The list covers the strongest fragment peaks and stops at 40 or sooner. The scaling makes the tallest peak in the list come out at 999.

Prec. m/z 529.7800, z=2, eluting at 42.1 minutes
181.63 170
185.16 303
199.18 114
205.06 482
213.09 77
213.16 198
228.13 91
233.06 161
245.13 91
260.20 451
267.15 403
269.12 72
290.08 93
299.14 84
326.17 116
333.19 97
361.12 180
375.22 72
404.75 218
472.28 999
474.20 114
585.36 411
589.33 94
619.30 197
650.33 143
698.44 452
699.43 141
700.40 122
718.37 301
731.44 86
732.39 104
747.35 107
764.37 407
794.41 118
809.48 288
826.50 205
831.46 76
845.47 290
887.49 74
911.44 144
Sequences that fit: no reliable match
Measured neutral mass: 1057.545 Da

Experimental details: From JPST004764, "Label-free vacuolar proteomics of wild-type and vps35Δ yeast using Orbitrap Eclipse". This one is from Saccharomyces cerevisiae. Conditions of this sample: strain: BY4741; material: isolated vacuoles; genotype: vps35 deletion; time: stationary phase. The protease here was trypsin. The peptide ions were fragmented by HCD; the mass spectrometer was Orbitrap Eclipse.